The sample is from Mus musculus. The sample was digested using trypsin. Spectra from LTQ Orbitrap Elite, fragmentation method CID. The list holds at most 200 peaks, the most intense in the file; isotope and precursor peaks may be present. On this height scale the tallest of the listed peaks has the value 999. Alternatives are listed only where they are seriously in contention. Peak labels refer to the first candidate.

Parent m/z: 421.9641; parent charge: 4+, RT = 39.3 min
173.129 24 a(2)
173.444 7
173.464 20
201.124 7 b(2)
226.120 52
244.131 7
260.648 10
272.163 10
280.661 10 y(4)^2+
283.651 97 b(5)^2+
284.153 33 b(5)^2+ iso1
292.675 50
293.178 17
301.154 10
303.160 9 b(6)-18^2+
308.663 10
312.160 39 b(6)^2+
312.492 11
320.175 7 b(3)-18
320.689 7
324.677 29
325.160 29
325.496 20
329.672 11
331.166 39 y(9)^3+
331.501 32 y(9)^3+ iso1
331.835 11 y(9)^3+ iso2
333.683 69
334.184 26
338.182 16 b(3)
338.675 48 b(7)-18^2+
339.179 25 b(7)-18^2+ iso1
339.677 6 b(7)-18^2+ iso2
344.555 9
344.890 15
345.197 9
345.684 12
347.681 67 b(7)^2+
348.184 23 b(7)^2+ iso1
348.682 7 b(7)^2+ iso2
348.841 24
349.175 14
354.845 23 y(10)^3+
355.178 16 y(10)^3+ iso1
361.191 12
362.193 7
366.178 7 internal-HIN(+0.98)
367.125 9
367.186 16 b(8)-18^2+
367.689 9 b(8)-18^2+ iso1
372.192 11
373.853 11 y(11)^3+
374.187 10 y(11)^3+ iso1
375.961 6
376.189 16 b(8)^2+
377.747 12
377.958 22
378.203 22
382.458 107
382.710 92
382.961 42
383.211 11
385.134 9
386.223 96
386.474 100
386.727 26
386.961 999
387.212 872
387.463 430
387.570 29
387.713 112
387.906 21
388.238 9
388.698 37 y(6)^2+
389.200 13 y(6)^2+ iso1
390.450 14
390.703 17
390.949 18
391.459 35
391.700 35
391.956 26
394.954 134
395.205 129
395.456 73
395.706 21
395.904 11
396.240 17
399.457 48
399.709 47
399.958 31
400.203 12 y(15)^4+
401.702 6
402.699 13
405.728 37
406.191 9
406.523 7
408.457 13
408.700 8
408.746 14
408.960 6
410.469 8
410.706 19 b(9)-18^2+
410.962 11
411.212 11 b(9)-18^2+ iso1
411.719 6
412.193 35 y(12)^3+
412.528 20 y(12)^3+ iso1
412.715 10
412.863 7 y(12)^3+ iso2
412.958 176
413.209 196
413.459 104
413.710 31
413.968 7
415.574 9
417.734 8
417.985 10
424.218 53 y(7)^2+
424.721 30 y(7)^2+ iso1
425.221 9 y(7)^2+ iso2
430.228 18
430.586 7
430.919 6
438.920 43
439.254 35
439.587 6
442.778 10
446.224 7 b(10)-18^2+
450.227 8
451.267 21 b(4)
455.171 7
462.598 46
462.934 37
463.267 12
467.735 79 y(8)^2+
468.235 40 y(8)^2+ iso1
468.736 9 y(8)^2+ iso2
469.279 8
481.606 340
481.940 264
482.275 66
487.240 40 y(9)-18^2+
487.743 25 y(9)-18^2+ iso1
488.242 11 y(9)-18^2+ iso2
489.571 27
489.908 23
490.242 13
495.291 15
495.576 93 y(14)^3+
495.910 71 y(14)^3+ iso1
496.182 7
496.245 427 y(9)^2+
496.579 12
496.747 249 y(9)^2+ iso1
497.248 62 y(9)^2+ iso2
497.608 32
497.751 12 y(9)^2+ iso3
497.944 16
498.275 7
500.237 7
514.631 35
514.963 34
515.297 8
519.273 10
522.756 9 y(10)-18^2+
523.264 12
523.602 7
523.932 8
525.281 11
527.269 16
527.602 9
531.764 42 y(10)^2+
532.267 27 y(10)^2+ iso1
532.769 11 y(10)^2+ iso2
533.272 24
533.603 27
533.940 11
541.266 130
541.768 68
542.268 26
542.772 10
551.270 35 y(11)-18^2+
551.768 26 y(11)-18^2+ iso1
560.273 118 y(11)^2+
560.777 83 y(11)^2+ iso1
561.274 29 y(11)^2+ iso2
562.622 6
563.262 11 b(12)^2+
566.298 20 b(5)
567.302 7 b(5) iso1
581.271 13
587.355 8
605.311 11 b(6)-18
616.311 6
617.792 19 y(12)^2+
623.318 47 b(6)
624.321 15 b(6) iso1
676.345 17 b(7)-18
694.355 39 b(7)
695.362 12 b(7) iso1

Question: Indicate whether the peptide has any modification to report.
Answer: Yes. Mods: deamidation on N5.

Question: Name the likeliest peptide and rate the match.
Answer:
  SLHIN(+0.98)GAGSASEQREK (confidence 0.99)